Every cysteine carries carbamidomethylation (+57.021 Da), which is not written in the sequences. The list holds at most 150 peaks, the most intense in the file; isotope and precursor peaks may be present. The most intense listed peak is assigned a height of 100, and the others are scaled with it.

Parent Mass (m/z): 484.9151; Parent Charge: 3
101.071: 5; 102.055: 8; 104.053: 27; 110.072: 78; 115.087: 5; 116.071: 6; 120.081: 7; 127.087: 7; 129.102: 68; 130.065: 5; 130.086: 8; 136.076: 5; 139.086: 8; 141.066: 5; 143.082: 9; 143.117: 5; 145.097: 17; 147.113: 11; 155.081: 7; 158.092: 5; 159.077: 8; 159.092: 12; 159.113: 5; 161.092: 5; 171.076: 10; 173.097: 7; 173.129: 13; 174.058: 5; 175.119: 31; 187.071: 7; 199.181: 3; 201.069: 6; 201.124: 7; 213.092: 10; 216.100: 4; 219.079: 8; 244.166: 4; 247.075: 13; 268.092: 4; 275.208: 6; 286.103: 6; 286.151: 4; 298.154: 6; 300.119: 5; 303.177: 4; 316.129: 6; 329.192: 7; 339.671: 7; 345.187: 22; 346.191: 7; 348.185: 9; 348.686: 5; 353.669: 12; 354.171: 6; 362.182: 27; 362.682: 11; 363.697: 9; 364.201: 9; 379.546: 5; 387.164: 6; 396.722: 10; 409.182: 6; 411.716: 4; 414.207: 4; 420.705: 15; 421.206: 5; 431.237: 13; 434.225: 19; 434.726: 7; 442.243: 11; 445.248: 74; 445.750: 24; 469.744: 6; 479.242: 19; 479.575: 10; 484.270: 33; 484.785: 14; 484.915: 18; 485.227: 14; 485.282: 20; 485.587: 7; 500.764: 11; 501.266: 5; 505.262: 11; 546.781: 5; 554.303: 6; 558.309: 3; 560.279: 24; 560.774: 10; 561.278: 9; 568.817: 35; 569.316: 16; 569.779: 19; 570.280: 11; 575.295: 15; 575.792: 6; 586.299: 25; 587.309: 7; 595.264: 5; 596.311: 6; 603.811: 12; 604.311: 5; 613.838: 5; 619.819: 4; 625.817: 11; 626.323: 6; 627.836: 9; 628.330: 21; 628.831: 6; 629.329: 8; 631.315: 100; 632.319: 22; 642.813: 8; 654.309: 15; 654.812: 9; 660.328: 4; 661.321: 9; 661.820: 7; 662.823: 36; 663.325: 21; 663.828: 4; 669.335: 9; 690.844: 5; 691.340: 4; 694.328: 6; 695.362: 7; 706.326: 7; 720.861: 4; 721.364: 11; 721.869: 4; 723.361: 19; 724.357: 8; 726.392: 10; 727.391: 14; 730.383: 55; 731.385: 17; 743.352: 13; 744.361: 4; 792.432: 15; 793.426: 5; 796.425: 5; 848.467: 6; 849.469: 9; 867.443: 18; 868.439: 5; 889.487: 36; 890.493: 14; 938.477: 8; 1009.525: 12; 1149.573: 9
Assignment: KWEAAHVAEQQR
Reliability: confident, 99%
Modifications: none
Molecular formula: C63H97N21O19
Theoretical neutral mass: 1451.7270 Da
Bonds covered: 11 of 11
Measured neutral mass: 1451.723 Da
Ion assignments:
mz,ion
101.07,immonium Q
102.06,immonium E
110.07,immonium H
115.09,int. AA-CO
143.08,int. AA
158.09,b_2(2+)
159.09,immonium W
175.12,y_1
286.15,y_2-NH3
298.15,b_2-NH3
303.18,y_2
316.13,int. WE
353.67,b_6-NH3(2+)
354.17,b_6-NH3(2+) 13C
362.18,b_6(2+)
362.68,b_6(2+) 13C
387.16,int. WEA
409.18,int. EAAH
411.72,b_7(2+)
414.21,y_3-NH3
431.24,y_3
434.23,y_7(2+)
434.73,y_7(2+) 13C
469.74,y_8(2+)
479.24,precursor-NH3(3+)
479.58,precursor-NH3(3+) 13C
484.92,precursor(3+)
505.26,y_9(2+)
560.28,y_4
561.28,y_4 13C
569.78,y_10(2+)
570.28,y_10(2+) 13C
586.30,b_5
631.32,y_5
632.32,y_5 13C
654.31,y_11-NH3(2+)
654.81,y_11-NH3(2+) 13C
662.82,y_11(2+)
663.33,y_11(2+) 13C
663.83,y_11(2+) 13C2
695.36,a_6
706.33,b_6-NH3
723.36,b_6
730.38,y_6
731.39,y_6 13C
867.44,y_7
938.48,y_8
1009.53,y_9

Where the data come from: Sample: Homo sapiens. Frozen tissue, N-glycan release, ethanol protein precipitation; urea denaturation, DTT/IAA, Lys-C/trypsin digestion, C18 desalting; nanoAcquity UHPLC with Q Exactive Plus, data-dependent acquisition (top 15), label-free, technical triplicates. Sample details: material: lung tissue; clinical group: adjacent non-malignant lung tissue; method: nanoLC-MS/MS, Q Exactive Plus, data-dependent, label-free. Fragmentation used: HCD.